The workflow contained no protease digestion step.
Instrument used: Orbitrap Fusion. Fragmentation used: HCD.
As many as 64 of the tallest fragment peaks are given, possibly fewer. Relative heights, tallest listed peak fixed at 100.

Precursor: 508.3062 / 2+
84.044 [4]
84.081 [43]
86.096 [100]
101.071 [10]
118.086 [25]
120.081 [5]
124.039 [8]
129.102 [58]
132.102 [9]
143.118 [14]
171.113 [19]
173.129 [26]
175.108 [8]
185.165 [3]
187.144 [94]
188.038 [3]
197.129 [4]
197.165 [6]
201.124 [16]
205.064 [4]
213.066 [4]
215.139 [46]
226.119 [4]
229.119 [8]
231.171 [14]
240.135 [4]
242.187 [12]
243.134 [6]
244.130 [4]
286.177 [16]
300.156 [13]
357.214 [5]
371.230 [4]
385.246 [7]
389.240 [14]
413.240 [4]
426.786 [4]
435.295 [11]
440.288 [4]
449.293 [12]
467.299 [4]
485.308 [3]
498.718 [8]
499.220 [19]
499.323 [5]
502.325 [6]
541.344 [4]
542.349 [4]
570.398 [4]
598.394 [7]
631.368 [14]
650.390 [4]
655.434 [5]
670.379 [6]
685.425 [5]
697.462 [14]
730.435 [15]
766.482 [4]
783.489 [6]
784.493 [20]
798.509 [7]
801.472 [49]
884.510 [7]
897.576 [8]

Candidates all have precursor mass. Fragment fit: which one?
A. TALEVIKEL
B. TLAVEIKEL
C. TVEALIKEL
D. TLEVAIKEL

Candidate B: TLAVEIKEL. Matched b and y ion counts: 6 for A, 10 for B, 5 for C and 6 for D.

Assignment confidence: almost certain, 99%
Marked peaks: {"84.044": "E-18 immonium", "84.081": "K-17 immonium", "86.096": "L/I immonium", "132.102": "y1", "143.118": "int. AV-28", "171.113": "int. AV", "187.144": "a2", "197.129": "b2-18", "201.124": "int. VE-28", "215.139": "b2", "229.119": "int. VE", "242.187": "int. IK", "243.134": "y2-18", "286.177": "b3", "300.156": "int. AVE", "371.230": "y3-18", "385.246": "b4", "389.240": "y3", "413.240": "int. LAVE", "502.325": "y4", "631.368": "y5", "730.435": "y6", "801.472": "y7", "884.510": "b8"}